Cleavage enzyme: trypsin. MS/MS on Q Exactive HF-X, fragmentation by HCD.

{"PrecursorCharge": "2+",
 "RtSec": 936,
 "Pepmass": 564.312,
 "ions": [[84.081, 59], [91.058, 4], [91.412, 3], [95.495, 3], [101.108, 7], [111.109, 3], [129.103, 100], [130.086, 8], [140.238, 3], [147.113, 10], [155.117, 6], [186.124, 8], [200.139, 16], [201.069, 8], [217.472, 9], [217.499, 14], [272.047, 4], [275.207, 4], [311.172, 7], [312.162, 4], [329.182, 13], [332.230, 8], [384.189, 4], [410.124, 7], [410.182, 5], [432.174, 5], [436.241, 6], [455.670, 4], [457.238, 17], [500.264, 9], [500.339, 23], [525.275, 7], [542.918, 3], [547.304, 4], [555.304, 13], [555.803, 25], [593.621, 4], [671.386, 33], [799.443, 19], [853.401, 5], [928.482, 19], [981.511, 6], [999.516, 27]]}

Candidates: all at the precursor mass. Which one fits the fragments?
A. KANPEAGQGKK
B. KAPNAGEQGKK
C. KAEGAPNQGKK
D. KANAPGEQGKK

C
Matched b and y ions per candidate: 9 for A, 9 for B, 12 for C and 9 for D.

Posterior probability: 99%
Interpreted peaks:
147.11 y1
275.21 y2
332.23 y3
671.39 y6
799.44 y8
928.48 y9
999.52 y10
500.26 y10 2+
200.14 b2
329.18 b3
457.24 b5
981.51 b10
129.10 y1-H2O
130.09 y1-NH3
311.17 b3-H2O
101.11 a1
555.30 precursor-H2O 2+
555.80 precursor-NH3 2+
186.12 internal-GK
525.28 internal-PNQGK
84.08 K-NH3 immonium